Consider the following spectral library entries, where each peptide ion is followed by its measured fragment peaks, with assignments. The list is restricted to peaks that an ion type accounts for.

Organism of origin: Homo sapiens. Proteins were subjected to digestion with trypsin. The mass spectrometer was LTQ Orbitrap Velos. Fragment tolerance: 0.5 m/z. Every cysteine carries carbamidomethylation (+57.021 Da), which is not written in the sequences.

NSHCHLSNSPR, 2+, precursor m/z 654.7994
322.15	14	b3-NH3
499.20	26	b4
554.49	98	y9^2+
560.47	100	y5
597.83	43	y10^2+
673.54	46	y6
749.34	19	b6
810.51	44	y7
950.47	18	b8
952.46	14	y8-H2O
970.48	74	y8
971.50	48	y8 M+1
Estimated confidence: very strong, 99%

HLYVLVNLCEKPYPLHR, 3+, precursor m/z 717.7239
251.08	7	b2
600.29	8	y9^2+
647.98	10	y10-H2O^2+
763.67	7	y12^2+
782.43	29	y6
783.39	17	y6 M+1
820.18	17	y13^2+
869.73	21	y14^2+
951.19	100	y15^2+
1007.62	16	y16^2+
1021.55	20	y8-H2O
Estimated confidence: very strong, 99%